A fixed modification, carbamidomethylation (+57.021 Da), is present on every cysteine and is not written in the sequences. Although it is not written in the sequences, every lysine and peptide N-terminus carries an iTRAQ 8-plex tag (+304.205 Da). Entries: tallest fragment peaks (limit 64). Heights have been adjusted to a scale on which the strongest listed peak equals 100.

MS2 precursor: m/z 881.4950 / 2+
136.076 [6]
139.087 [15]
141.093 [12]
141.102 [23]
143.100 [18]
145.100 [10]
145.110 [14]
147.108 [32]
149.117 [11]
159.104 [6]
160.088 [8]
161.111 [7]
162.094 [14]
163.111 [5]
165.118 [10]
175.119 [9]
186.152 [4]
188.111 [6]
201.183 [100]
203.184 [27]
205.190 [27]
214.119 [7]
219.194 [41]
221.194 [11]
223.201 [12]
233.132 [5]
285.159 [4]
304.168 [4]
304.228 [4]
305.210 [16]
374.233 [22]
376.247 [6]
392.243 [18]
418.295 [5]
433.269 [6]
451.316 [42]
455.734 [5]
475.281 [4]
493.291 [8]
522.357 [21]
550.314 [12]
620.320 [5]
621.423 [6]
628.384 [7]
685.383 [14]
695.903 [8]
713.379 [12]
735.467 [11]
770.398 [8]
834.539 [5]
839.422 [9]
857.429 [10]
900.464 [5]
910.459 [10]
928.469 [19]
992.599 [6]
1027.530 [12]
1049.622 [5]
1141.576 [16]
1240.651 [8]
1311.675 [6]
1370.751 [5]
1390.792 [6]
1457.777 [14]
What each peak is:
y1 +K: 451.316
y2 +A: 522.357
y3 +V: 621.423
y4 +N: 735.467
y5 +V: 834.539
y7 +SA: 992.599
y8 +G: 1049.622
y11 +TGY: 1370.751
b1 +S: 392.243
b2 +T: 493.291
b3 +G: 550.314
b4 +Y: 713.379
b5 +G: 770.398
b6 +S: 857.429
b7 +A: 928.469
b8 +V: 1027.530
b9 +N: 1141.576
b10 +V: 1240.651
b11 +A: 1311.675
b2-H2O: 475.281
b6-H2O: 839.422
b7-H2O: 910.459
a4: 685.383
imm(Y): 136.076
whole tag: 305.210
Candidate peptides:
1) STGYGSAVNVAK - high
PTMs: only the fixed ones
Calculated mass: 1760.9882 Da
Intensity explained: 35%
Backbone bonds with an ion: 11 of 11
Observed mass: 1760.975 Da
Cleavage: one end was not made by the enzyme
Order taken from the database: none

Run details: Organism: Homo sapiens. Sample details: material: uterosacral ligament connective tissue. The peptides result from digestion with trypsin. The data come from Q Exactive.